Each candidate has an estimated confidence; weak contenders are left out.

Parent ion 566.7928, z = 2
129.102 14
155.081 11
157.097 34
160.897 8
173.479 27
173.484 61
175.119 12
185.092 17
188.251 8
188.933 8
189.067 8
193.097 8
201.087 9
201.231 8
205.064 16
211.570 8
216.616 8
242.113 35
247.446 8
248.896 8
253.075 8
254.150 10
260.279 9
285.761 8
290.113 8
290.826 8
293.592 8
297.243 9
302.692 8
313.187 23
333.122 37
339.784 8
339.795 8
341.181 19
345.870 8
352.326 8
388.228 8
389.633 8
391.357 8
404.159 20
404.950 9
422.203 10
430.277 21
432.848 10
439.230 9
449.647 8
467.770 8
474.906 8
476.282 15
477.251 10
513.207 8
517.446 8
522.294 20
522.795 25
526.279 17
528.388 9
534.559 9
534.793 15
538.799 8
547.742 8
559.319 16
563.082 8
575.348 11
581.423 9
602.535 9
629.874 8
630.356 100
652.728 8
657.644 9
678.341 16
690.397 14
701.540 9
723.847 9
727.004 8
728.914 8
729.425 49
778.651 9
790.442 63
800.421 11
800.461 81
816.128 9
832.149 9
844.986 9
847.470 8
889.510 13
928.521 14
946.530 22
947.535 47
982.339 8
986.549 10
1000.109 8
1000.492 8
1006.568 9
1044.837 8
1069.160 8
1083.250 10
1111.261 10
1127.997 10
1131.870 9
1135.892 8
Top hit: M(ox)GQAVAEAALR, high
Calculated mass: 1131.5706 Da
Precursor error: +0.4 ppm
Cleavages seen: 7 of 10
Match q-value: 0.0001
Source protein: 4-hydroxy-tetrahydrodipicolinate reductase (CHLRE_14g627850v5, A0A2K3CYH1)
Precursor neutral mass: 1131.571 Da
Ion assignments: 175.119 -> y1; 205.064 -> b2; 333.122 -> b3; 404.159 -> b4; 430.277 -> y4; 439.230 -> b5-CH4SO; 534.793 -> precursor-CH4SO(2+); 559.319 -> y5; 630.356 -> y6; 729.425 -> y7; 800.461 -> y8; 928.521 -> y9
Likely also present: SPGVTNVTVTR [z=2] - 185.092 -> b2; 242.113 -> b3; 341.181 -> b4; 476.282 -> y4; 575.348 -> y5; 790.442 -> y7; 889.510 -> y8; 946.530 -> y9

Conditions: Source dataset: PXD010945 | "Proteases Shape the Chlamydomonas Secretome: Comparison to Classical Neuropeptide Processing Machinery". In terms of species, the sample is from Chlamydomonas reinhardtii. Recorded for this sample: material: soluble secretome of mating gametes; extract: SDS-PAGE gel slice, tryptic digest. The protease here was trypsin. Mass spectrometer: Orbitrap Fusion. Fragmentation method: HCD.